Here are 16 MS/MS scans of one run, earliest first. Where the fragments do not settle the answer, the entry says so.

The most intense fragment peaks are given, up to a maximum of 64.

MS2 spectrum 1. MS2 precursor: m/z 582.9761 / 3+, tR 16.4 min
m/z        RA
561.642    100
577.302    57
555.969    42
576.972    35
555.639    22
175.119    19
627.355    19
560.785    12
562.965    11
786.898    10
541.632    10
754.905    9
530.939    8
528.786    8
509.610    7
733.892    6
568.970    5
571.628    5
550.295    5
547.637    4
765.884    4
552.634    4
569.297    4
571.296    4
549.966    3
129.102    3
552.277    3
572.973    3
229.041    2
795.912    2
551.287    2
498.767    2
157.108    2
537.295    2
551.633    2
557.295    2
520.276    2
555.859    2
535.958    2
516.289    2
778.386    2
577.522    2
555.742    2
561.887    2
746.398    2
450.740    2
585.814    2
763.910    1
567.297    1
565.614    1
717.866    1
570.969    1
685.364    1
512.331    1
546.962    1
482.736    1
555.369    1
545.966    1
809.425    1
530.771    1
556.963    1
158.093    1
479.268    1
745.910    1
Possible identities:
#1 KLGGRDSRSGSPM(+15.99)ARR, 90%
Bonds covered: 5 of 15
Protein's organism: Homo sapiens
Ion assignments: 561.64 = p-CH4SO+++ | 577.30 = p-NH3+++ | 576.97 = p-H2O+++ | 175.12 = y_1 | 627.36 = b_6 | 560.79 = y_10++ | 786.90 = b_15++ | 528.79 = y_10-CH4SO++ | 552.28 = y_10-NH3++ | 551.29 = b_11++ | 498.77 = b_10-H2O++ | 157.11 = y_1-H2O | 778.39 = b_15-NH3++ | 512.33 = b_5 | 158.09 = y_1-NH3 | 479.27 = b_9++

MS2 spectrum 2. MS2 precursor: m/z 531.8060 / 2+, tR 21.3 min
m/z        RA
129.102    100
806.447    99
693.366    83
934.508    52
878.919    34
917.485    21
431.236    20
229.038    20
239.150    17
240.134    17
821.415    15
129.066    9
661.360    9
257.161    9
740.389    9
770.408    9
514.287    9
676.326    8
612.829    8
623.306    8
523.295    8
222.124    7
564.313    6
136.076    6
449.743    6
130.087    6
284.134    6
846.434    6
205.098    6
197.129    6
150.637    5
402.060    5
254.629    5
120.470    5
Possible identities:
#1 KQIYVGRAQ, 95%
Bonds covered: 4 of 8
Ion assignments: 806.45 = y_7 | 693.37 = y_6 | 934.51 = y_8 | 917.49 = y_8-NH3 | 431.24 = y_4 | 239.15 = b_2-H2O | 240.13 = b_2-NH3 | 129.07 = y_1-H2O | 257.16 = b_2 | 523.30 = p-NH3++ | 136.08 = immonium Y

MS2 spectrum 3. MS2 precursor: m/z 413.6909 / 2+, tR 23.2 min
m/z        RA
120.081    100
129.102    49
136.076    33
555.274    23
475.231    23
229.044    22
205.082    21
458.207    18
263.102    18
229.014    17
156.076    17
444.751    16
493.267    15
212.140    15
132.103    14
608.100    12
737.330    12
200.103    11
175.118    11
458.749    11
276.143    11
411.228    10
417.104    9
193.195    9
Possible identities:
#1 KM(+15.99)AQFDA, 85%
Bonds covered: 4 of 6
Protein's organism: Homo sapiens
Ion assignments: 120.08 = immonium F | 475.23 = b_4 | 205.08 = y_2 | 458.21 = b_4-NH3 | 212.14 = b_2-CH4SO | 737.33 = b_6 | 276.14 = b_2

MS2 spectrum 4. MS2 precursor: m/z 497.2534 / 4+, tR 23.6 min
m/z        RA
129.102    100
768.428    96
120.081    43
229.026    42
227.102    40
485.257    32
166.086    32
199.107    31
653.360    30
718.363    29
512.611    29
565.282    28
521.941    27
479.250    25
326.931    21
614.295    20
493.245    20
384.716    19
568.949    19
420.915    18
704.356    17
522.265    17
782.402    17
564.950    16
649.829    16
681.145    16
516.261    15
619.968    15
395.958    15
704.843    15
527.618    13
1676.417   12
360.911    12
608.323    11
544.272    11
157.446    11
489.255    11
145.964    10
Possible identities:
#1 KHFDKDKSGRLNHQEF, 90%
Bonds covered: 6 of 15
Protein's organism: Homo sapiens
Ion assignments: 120.08 = immonium F | 166.09 = y_1 | 521.94 = b_13+++ | 522.27 = b_9++ | 782.40 = b_13++ | 619.97 = y_15+++ | 608.32 = y_10++ | 544.27 = y_9++

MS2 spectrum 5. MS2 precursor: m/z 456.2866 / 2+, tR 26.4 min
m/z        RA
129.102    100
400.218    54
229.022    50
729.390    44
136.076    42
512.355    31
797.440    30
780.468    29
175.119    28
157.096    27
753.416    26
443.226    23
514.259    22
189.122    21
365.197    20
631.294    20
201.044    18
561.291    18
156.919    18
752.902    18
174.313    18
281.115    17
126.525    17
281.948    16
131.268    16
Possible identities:
#1 KKGVVPGGGL, 80%
Ion assignments: 400.22 = y_5 | 512.36 = b_5 | 780.47 = b_9 | 189.12 = y_2

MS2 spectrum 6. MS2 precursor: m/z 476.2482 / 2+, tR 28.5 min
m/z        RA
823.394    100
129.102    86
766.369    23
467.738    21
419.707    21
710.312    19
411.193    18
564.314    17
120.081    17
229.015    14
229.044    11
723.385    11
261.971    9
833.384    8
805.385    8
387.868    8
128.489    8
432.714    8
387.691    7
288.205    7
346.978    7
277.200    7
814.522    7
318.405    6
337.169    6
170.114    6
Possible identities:
#1 KGSDFERL, 95%
Bonds covered: 4 of 7
Protein's organism: Homo sapiens
Ion assignments: 823.39 = y_7 | 766.37 = y_6 | 467.74 = p-NH3++ | 564.31 = y_4 | 120.08 = immonium F | 805.39 = y_7-H2O | 288.21 = y_2

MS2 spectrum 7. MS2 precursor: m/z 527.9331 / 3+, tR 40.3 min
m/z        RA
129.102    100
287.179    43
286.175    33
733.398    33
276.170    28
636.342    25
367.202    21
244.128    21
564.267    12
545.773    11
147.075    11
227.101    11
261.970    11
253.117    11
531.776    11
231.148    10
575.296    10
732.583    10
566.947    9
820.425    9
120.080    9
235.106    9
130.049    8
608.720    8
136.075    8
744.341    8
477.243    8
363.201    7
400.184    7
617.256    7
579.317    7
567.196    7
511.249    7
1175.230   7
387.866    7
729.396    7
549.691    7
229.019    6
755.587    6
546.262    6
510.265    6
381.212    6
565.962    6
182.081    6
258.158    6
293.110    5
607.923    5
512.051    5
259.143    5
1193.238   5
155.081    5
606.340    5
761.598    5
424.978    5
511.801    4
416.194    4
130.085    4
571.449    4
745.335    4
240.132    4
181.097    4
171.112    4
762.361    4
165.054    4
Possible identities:
#1 KSSSSSPTSPGSFRGL, 90%
Bonds covered: 5 of 15
Protein's organism: Homo sapiens
Ion assignments: 733.40 = y_7 | 636.34 = y_6 | 367.20 = y_7++ | 564.27 = b_6 | 820.43 = y_8 | 120.08 = immonium F | 744.34 = b_8-H2O | 579.32 = y_5 | 416.19 = b_9-H2O++ | 745.34 = b_8-NH3 | 171.11 = y_2-H2O | 762.36 = b_8

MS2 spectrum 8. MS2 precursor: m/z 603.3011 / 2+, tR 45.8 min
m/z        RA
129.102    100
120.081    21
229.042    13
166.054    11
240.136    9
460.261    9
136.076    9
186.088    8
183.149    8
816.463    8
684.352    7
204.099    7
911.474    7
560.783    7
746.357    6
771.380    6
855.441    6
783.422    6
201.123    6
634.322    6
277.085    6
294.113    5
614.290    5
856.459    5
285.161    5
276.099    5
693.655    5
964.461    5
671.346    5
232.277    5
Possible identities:
#1 KAM(+15.99)LPPNSFQG, 80%
Ion assignments: 120.08 = immonium F | 460.26 = b_4 | 186.09 = y_2-H2O | 204.10 = y_2 | 746.36 = y_7 | 855.44 = b_8

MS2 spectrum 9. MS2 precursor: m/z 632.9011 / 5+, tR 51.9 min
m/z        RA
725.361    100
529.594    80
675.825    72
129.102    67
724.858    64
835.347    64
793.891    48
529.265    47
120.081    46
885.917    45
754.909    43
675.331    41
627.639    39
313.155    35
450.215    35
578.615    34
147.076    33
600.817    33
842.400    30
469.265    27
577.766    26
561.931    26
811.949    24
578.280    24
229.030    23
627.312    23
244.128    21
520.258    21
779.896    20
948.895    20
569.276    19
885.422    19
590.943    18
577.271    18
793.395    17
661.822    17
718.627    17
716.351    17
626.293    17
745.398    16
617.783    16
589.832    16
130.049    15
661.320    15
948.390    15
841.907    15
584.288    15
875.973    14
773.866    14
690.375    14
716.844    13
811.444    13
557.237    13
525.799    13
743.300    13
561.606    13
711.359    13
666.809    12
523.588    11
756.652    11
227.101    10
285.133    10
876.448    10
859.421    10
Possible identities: not identified

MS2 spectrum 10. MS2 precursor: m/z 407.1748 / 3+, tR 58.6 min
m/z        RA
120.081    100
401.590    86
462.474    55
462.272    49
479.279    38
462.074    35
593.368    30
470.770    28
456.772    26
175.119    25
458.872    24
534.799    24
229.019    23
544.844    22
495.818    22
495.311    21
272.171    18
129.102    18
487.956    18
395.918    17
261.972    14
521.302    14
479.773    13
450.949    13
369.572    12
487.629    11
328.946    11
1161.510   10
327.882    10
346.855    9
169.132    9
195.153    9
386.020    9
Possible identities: no confident match

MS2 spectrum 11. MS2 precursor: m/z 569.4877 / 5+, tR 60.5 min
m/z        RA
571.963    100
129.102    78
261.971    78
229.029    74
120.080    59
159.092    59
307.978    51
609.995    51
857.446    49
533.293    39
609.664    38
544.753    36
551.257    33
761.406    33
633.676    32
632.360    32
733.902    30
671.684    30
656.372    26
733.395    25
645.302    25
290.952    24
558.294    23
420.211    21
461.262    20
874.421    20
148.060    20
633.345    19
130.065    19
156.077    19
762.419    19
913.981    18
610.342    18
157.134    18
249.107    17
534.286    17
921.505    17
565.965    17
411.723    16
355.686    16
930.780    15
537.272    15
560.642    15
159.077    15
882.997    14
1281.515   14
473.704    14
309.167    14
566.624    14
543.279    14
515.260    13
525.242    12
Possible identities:
#1 KIC(+57.02)DQWDALGSLTHSRREALEKTE, 90%
Bonds covered: 7 of 23
Protein's organism: Homo sapiens
Ion assignments: 571.96 = y_15+++ | 159.09 = immonium W | 610.00 = y_16+++ iso1 | 857.45 = y_15++ | 609.66 = y_16+++ | 633.68 = y_17+++ iso1 | 671.68 = y_18+++ | 645.30 = b_5 | 148.06 = y_1 | 633.35 = y_17+++ | 913.98 = y_16++ | 249.11 = y_2 | 473.70 = b_7++

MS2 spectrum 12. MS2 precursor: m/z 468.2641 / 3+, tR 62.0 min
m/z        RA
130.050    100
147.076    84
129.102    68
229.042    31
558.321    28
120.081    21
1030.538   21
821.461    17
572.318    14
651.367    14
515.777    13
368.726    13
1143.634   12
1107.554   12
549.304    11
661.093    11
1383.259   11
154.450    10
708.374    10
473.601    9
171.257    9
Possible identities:
#1 KLSTKDVEELIQ, 90%
Bonds covered: 3 of 11
Ion assignments: 130.05 = y_1-NH3 | 147.08 = y_1 | 1030.54 = b_9 | 572.32 = b_10++ | 515.78 = b_9++ | 1143.63 = b_10

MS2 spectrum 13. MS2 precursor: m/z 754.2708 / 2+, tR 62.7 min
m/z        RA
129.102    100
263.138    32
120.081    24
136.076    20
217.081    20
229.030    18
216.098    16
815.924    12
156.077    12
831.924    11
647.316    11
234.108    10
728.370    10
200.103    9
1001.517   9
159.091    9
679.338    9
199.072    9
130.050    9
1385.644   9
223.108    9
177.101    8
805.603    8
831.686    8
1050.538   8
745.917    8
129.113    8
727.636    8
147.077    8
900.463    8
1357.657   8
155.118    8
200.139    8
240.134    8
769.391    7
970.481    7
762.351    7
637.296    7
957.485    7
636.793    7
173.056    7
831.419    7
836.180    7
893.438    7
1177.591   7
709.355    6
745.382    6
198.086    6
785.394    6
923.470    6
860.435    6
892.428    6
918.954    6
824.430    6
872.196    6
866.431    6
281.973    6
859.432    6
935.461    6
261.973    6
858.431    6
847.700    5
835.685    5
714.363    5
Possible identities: no reliable match

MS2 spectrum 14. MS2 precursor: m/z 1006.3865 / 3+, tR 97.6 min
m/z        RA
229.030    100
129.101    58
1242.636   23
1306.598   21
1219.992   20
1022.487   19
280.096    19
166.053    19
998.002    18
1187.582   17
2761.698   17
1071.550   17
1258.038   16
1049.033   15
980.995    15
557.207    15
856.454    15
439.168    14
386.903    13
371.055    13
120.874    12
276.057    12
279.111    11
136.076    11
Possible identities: no peptide assigned

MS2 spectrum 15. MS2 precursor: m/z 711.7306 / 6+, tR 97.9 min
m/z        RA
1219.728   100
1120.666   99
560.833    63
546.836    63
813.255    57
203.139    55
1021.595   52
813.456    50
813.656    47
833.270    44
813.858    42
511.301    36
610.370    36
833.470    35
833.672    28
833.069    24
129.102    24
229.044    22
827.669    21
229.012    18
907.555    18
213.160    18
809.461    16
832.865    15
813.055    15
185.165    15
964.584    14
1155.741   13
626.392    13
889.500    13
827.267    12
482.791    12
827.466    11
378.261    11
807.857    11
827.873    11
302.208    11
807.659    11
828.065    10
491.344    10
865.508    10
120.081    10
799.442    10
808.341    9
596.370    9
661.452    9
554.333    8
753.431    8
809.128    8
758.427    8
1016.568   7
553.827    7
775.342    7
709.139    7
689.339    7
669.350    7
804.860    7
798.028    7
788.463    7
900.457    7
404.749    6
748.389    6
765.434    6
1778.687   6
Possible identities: not identified

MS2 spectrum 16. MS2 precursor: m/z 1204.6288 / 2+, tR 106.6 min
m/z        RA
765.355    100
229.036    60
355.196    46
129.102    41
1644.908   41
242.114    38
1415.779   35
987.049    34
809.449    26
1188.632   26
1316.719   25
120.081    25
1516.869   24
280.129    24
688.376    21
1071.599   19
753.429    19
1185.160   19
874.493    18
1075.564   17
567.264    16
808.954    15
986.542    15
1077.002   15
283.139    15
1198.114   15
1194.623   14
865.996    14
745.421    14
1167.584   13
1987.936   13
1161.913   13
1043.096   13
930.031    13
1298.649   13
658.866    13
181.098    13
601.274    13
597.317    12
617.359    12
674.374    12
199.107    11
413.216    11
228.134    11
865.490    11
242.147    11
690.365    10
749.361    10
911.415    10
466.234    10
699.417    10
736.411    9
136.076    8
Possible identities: unknown

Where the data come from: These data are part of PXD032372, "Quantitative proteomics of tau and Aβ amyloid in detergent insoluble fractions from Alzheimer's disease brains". Origin (species): Homo sapiens. The digest was prepared with Lys-N. The measurements used Orbitrap Eclipse as the mass spectrometer and HCD for fragmentation.